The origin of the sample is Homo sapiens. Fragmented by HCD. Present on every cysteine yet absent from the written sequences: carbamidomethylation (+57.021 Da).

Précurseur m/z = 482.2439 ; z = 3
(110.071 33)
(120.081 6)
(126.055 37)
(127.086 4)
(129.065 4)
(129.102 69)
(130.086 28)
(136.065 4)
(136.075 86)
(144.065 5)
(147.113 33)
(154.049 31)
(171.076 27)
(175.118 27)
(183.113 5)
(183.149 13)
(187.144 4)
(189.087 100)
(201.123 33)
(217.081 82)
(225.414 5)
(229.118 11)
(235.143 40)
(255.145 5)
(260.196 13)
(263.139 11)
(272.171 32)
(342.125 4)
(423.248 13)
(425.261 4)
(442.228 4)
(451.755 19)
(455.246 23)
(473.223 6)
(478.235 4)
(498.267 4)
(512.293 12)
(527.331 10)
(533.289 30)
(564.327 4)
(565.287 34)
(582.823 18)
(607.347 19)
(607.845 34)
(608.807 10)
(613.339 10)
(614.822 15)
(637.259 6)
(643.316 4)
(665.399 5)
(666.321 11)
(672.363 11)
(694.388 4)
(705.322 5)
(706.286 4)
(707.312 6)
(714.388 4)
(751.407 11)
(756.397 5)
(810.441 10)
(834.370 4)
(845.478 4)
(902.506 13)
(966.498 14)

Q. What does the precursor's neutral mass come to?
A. It is 1443.710 Da, since (m/z − 1.00728) × 3 gives that value.

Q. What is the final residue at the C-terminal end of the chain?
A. K (lysine).

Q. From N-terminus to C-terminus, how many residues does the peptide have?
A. 12 residues in total.

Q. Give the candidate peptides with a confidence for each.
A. {"SEVYGPM(ox)KNYLK": "confident, 99%"}

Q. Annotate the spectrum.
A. a2 189.087; imm. Y 136.075; b2 217.081; y1-18 129.102; y9^2 565.287; y1 147.113; y9-64^2 533.289; y1-17 130.086; y7^2 455.246; y10-64^2 582.823; y10^2 614.822; y8 966.498; y2 260.196; y8-64 902.506; y7-64^2 423.248; y5 665.399

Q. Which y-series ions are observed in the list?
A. y1, y2, y5, y7, y8, y9 and y10.

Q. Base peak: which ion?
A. m/z 189.087 is a2: the first 2 residues (SE), charge 1+, minus CO.